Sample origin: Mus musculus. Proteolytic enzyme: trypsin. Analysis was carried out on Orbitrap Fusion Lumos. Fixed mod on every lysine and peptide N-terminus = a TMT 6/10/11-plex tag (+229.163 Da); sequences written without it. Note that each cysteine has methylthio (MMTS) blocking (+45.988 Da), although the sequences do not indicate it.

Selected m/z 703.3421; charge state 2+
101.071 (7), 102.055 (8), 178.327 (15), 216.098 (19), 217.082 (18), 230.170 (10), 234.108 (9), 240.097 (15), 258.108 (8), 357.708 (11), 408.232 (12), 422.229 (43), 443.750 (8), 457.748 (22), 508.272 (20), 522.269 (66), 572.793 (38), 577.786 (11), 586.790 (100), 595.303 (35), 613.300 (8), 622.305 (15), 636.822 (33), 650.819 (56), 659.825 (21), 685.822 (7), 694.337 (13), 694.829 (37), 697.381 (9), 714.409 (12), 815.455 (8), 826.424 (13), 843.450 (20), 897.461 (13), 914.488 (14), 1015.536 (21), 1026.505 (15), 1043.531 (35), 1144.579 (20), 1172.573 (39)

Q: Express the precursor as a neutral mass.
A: First m/z − 1.00728, then × 2: 1404.670 Da.

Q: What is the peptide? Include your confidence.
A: RQAEEAEEQS
Match probability: 0.99

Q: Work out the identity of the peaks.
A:
586.790 → b_8(2+)
522.269 → b_7(2+)
650.819 → b_9(2+)
422.229 → b_5(2+)
1172.573 → b_8
694.829 → precursor-NH3(2+)
1043.531 → b_7
457.748 → b_6(2+)
1015.536 → a_7
843.450 → b_5
1144.579 → a_8
216.098 → y_2-H2O
217.082 → y_2-NH3
240.097 → int. EQ-H2O
1026.505 → b_7-NH3
914.488 → b_6
826.424 → b_5-NH3
897.461 → b_6-NH3
694.337 → precursor-H2O(2+)
714.409 → b_4
577.786 → b_8-H2O(2+)
230.170 → intact tag
234.108 → y_2
697.381 → b_4-NH3
815.455 → a_5
102.055 → immonium E
258.108 → int. EQ
101.071 → immonium Q